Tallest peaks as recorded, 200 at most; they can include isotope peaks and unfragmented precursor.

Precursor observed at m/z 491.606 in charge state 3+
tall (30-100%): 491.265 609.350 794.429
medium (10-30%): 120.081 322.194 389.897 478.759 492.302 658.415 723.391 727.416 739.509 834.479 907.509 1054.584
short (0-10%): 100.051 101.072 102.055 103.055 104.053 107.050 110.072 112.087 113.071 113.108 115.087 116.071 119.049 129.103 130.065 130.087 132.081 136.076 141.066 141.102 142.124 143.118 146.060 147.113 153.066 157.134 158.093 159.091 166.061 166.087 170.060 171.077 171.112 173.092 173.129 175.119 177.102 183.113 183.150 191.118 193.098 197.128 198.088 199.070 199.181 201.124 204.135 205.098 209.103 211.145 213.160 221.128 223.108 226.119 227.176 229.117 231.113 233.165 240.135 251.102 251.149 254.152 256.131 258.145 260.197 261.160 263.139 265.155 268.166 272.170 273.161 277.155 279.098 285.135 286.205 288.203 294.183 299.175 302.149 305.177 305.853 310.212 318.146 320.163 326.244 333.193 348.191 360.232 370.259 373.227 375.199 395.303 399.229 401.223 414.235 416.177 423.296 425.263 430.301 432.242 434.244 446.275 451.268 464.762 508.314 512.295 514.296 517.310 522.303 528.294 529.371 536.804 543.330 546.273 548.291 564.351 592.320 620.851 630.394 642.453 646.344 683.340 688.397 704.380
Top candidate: AFTVFLANPSHLR
How sure: firm
Alternative assignments: none
Mods: none | Chemical formula: C69H105N19O17 | Theoretical neutral mass: 1471.7936 Da | Explained intensity: 29% | Cleavages seen: 10 of 12 | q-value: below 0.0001 | Protein: Non-specific serine/threonine protein kinase (BN1205_015350, B9Q562) | Neutral mass: 1471.796 Da
Annotated peaks:
* 794.429 = y7
* 609.350 = y5
* 907.509 = y8
* 723.391 = y6
* 1054.584 = y9
* 120.081 = immonium F
* 512.295 = y4
* 175.119 = y1
* 191.118 = a2
* 158.093 = y1-NH3
* 288.203 = y2
* 592.320 = y5-NH3
* 425.263 = y3
* 302.149 = b3-H2O
* 348.191 = internal FTV
* 548.291 = b5-H2O
* 110.072 = immonium H
* 305.177 = y5(2+)
* 401.223 = b4-H2O
* 320.163 = b3
* 360.232 = internal VFL
* 112.087 = immonium R-NH3

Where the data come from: Organisms in this study: Homo sapiens and Toxoplasma gondii RH. Experimental condition: strain: RH AP2XII-1 mAID / AP2XI-2 mAID; material: infected human foreskin fibroblast cells; genotype: AP2XII-1 and AP2XI-2 conditional double knockdown (auxin-inducible degron); treatment: indole-3-acetic acid (AP2 depletion); time: 48 h; medium: DMEM with 10% fetal bovine serum. The protease used was trypsin. Spectra were acquired on Q Exactive HF.